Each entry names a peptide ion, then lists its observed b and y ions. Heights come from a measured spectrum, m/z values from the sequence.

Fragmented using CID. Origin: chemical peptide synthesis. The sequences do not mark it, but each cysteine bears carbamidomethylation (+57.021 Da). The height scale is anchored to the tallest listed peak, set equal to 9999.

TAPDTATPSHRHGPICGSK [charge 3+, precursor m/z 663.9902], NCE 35
(226.102, 9) = y4^2+
(234.145, 69) = y2
(270.145, 34) = b3
(282.644, 7) = y5^2+
(291.166, 6) = y3
(331.171, 15) = y6^2+
(359.681, 43) = y7^2+
(385.172, 121) = b4
(428.211, 55) = y8^2+
(451.197, 77) = y4
(486.219, 189) = b5
(506.261, 40) = y9^2+
(557.257, 145) = b6
(564.281, 68) = y5
(568.278, 209) = b11^2+
(574.791, 68) = y10^2+
(618.307, 121) = y11^2+
(636.808, 149) = b12^2+
(658.304, 118) = b7
(717.357, 1331) = y13^2+
(718.355, 234) = y7
(752.875, 1071) = y14^2+
(770.387, 24) = b15^2+
(803.399, 1854) = y15^2+
(850.402, 131) = b16^2+
(855.414, 72) = y8
(860.913, 838) = y16^2+
(909.439, 9999) = y17^2+
(922.429, 69) = b18^2+
(944.958, 34) = y18^2+
(979.448, 39) = b10
(1011.515, 28) = y9
(1135.549, 11) = b11
(1148.574, 8) = y10
(1272.608, 10) = b12

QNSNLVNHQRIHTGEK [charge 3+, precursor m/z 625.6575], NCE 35
(243.109, 588) = b2
(276.155, 162) = y2
(286.145, 106) = y5^2+
(330.141, 129) = b3
(333.177, 333) = y3
(342.687, 28) = y6^2+
(420.738, 566) = y7^2+
(434.225, 906) = y4
(444.184, 111) = b4
(454.223, 27) = b8^2+
(484.767, 2259) = y8^2+
(518.252, 144) = b9^2+
(553.297, 2881) = y9^2+
(571.283, 3010) = y5
(596.302, 530) = b10^2+
(610.318, 9623) = y10^2+
(652.845, 131) = b11^2+
(656.336, 160) = b6
(659.852, 9721) = y11^2+
(684.367, 428) = y6
(716.394, 3908) = y12^2+
(770.379, 79) = b7
(773.416, 2820) = y13^2+
(800.409, 222) = b14^2+
(816.932, 9999) = y14^2+
(840.469, 304) = y7
(873.953, 3037) = y15^2+
(907.438, 117) = b8
(968.527, 68) = y8
(1035.497, 30) = b9
(1191.598, 44) = b10
(1219.629, 29) = y10

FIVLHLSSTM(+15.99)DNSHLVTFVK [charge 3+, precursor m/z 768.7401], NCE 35
(246.181, 470) = y2
(261.160, 1689) = b2
(297.186, 571) = y5^2+
(360.228, 1883) = b3
(362.231, 311) = b6^2+
(393.250, 558) = y3
(422.258, 964) = y7^2+
(449.263, 818) = b8^2+
(473.312, 992) = b4
(494.297, 2213) = y4
(522.795, 1257) = y9^2+
(573.305, 1135) = b10^2+
(580.309, 1302) = y10^2+
(593.366, 3466) = y5
(610.371, 3796) = b5
(704.350, 4851) = y12^2+
(706.450, 1675) = y6
(723.455, 3606) = b6
(731.356, 3508) = b13^2+
(747.867, 9604) = y13^2+
(791.383, 5703) = y14^2+
(799.885, 1627) = b14^2+
(810.487, 1127) = b7
(843.509, 2395) = y7
(847.925, 4030) = y15^2+
(856.427, 892) = b15^2+
(897.519, 449) = b8
(905.961, 985) = b16^2+
(916.454, 9999) = y16^2+
(930.541, 2044) = y8
(956.485, 1760) = b17^2+
(972.996, 5864) = y17^2+
(1022.530, 5248) = y18^2+
(1030.020, 1505) = b18^2+
(1079.072, 1466) = y19^2+
(1079.554, 4785) = b19^2+
(1145.602, 619) = b10
(1159.611, 845) = y10
(1260.629, 1269) = b11
(1306.646, 362) = y11
(1374.672, 222) = b12
(1407.694, 735) = y12
(1461.704, 103) = b13
(1581.758, 442) = y14

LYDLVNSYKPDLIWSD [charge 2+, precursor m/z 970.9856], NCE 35
(277.155, 31) = b2
(392.182, 795) = b3
(407.156, 4174) = y3
(487.253, 75) = y8^2+
(505.266, 497) = b4
(520.240, 467) = y4
(597.314, 96) = b10^2+
(604.334, 1357) = b5
(633.324, 219) = y5
(654.827, 32) = b11^2+
(669.322, 42) = y11^2+
(711.369, 155) = b12^2+
(718.377, 839) = b6
(748.351, 134) = y6
(775.398, 312) = y13^2+
(805.409, 781) = b7
(832.912, 195) = y14^2+
(845.404, 5693) = y7
(860.951, 5795) = b14^2+
(904.467, 3632) = b15^2+
(914.444, 553) = y15^2+
(1096.567, 2593) = b9
(1136.562, 1304) = y9
(1193.620, 134) = b10
(1223.594, 1450) = y10
(1308.647, 418) = b11
(1337.637, 2656) = y11
(1421.731, 2262) = b12
(1436.706, 570) = y12
(1534.815, 9999) = b13
(1549.790, 239) = y13
(1664.817, 79) = y14
(1720.895, 279) = b14

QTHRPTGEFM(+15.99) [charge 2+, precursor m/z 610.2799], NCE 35
(230.114, 249) = b2
(313.122, 3576) = y2
(361.191, 110) = b6^2+
(367.172, 500) = b3
(389.701, 152) = b7^2+
(427.197, 138) = y7^2+
(442.164, 300) = y3
(454.223, 494) = b8^2+
(495.727, 7939) = y8^2+
(499.186, 963) = y4
(523.274, 2707) = b4
(527.757, 9999) = b9^2+
(546.251, 2702) = y9^2+
(600.233, 33) = y5
(620.326, 66) = b5
(697.286, 4782) = y6
(721.374, 856) = b6
(778.395, 228) = b7
(853.387, 2290) = y7
(907.438, 1799) = b8
(990.446, 1886) = y8
(1054.506, 2298) = b9
(1091.494, 94) = y9

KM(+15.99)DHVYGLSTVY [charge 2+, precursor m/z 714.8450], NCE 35
(276.138, 28) = b2
(281.150, 350) = y2
(382.197, 84) = y3
(391.165, 86) = b3
(424.192, 45) = b7^2+
(469.229, 254) = y4
(480.734, 530) = b8^2+
(519.766, 27) = y9^2+
(524.250, 197) = b9^2+
(528.224, 192) = b4
(574.774, 1892) = b10^2+
(577.280, 159) = y10^2+
(582.313, 180) = y5
(624.308, 9999) = b11^2+
(627.292, 878) = b5
(639.335, 166) = y6
(650.798, 19) = y11^2+
(790.355, 814) = b6
(802.398, 567) = y7
(847.377, 154) = b7
(901.467, 325) = y8
(960.461, 1369) = b8
(1038.526, 89) = y9
(1047.493, 339) = b9
(1148.541, 406) = b10
(1153.552, 51) = y10
(1247.609, 97) = b11
(1300.588, 58) = y11

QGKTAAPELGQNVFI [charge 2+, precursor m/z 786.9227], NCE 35
(279.170, 935) = y2
(314.182, 286) = b3
(378.239, 54) = y3
(392.203, 13) = b8^2+
(415.230, 90) = b4
(448.745, 11) = b9^2+
(477.256, 130) = b10^2+
(486.267, 696) = b5
(492.282, 138) = y4
(541.285, 564) = b11^2+
(557.304, 4209) = b6
(598.307, 431) = b12^2+
(620.340, 220) = y5
(647.841, 2079) = b13^2+
(654.357, 125) = b7
(677.362, 652) = y6
(694.383, 188) = y13^2+
(721.375, 2519) = b14^2+
(722.893, 232) = y14^2+
(790.446, 64) = y7
(896.484, 1257) = b9
(919.488, 151) = y8
(953.505, 227) = b10
(1016.541, 9999) = y9
(1081.564, 488) = b11
(1087.578, 1648) = y10
(1158.615, 272) = y11
(1195.607, 264) = b12
(1259.663, 467) = y12
(1294.675, 672) = b13
(1387.758, 70) = y13
(1441.743, 20) = b14
(1444.779, 11) = y14

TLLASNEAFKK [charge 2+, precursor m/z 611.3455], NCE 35
(215.139, 1701) = b2
(275.208, 337) = y2
(328.223, 1182) = b3
(368.703, 41) = y6^2+
(399.260, 292) = b4
(412.219, 495) = y7^2+
(422.276, 456) = y3
(447.738, 789) = y8^2+
(486.292, 132) = b5
(493.313, 679) = y4
(504.280, 9999) = y9^2+
(538.293, 39) = b10^2+
(560.822, 1011) = y10^2+
(600.335, 36) = b6
(622.356, 280) = y5
(729.378, 169) = b7
(736.399, 976) = y6
(800.415, 135) = b8
(823.431, 4087) = y7
(894.468, 5258) = y8
(947.483, 254) = b9
(1007.552, 4243) = y9
(1075.578, 173) = b10
(1120.636, 19) = y10

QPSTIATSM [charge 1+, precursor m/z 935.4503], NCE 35
(313.151, 258) = b3
(338.138, 574) = y3
(409.175, 1466) = y4
(414.198, 1655) = b4
(522.259, 1427) = y5
(527.282, 6518) = b5
(598.320, 7685) = b6
(623.307, 2317) = y6
(699.367, 9926) = b7
(710.339, 2431) = y7
(786.399, 9999) = b8
(807.392, 3330) = y8

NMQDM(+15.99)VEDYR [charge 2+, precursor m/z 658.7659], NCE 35
(246.091, 1201) = b2
(338.182, 8983) = y2
(341.164, 50) = y5^2+
(374.149, 2031) = b3
(453.209, 4746) = y3
(472.195, 494) = y7^2+
(489.176, 978) = b4
(536.224, 5253) = y8^2+
(582.252, 6757) = y4
(601.744, 4978) = y9^2+
(636.212, 1824) = b5
(681.320, 3618) = y5
(735.280, 2071) = b6
(828.356, 2408) = y6
(864.323, 1581) = b7
(943.383, 9999) = y7
(979.350, 5634) = b8
(1071.441, 8349) = y8
(1142.413, 934) = b9
(1202.482, 63) = y9

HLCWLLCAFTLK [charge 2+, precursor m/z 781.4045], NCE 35
(251.150, 2966) = b2
(260.197, 410) = y2
(361.245, 632) = y3
(370.194, 329) = y6^2+
(411.181, 748) = b3
(412.218, 433) = b6^2+
(483.278, 103) = y8^2+
(492.233, 273) = b7^2+
(508.313, 1028) = y4
(527.752, 566) = b8^2+
(576.318, 495) = y9^2+
(579.350, 1168) = y5
(597.260, 1136) = b4
(601.286, 456) = b9^2+
(651.810, 862) = b10^2+
(656.333, 554) = y10^2+
(708.352, 1105) = b11^2+
(710.344, 3403) = b5
(712.875, 1424) = y11^2+
(739.381, 3435) = y6
(823.428, 2395) = b6
(852.465, 4189) = y7
(965.549, 2302) = y8
(983.459, 1171) = b7
(1054.496, 1615) = b8
(1151.628, 3986) = y9
(1201.565, 1649) = b9
(1302.612, 1106) = b10
(1311.659, 9999) = y10
(1415.696, 815) = b11
(1424.743, 1260) = y11

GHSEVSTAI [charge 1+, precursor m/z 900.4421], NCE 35
(282.120, 29) = b3
(304.187, 45) = y3
(391.219, 11) = y4
(411.162, 616) = b4
(490.287, 12) = y5
(510.231, 2223) = b5
(597.263, 942) = b6
(619.330, 71) = y6
(698.310, 2032) = b7
(706.362, 219) = y7
(769.348, 9999) = b8
(843.421, 23) = y8